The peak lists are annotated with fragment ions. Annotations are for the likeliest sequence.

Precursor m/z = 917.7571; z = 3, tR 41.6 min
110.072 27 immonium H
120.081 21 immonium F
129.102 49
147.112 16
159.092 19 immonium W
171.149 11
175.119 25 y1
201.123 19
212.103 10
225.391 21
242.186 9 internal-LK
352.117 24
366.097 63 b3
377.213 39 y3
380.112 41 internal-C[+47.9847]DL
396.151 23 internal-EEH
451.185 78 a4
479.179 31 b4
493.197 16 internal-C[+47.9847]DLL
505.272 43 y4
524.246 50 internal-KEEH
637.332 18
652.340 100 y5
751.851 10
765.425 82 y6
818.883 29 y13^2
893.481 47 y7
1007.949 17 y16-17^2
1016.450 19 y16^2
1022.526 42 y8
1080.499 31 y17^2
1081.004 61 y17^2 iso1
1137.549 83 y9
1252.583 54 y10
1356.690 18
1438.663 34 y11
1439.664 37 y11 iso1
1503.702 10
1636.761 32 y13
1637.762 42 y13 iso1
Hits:
1) VC[+47.9847]DLLKEEHPTWDDEQLFQTTR (0.85)
2) none of these (0.15)
Mods: trioxidation on C2 | Elemental formula: C118H179N31O43S | Calculated mass: 2750.2494 Da | Taxon: Mus musculus | Precursor neutral mass: 2750.249 Da | Order taken from the database: V1-D3, E7-H9, P10-T11

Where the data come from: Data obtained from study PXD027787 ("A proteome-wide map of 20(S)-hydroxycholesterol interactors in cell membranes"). This sample is of Mus musculus origin. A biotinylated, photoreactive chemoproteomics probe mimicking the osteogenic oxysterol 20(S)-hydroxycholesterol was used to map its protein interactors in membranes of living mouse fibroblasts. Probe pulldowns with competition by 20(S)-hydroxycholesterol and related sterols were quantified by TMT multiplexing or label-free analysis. Recorded for this sample: strain: NIH3T3; material: cell lysate; extract: biotinylated 20(S)-hydroxycholesterol probe pulldown. Digestion: trypsin. Fragmentation by HCD.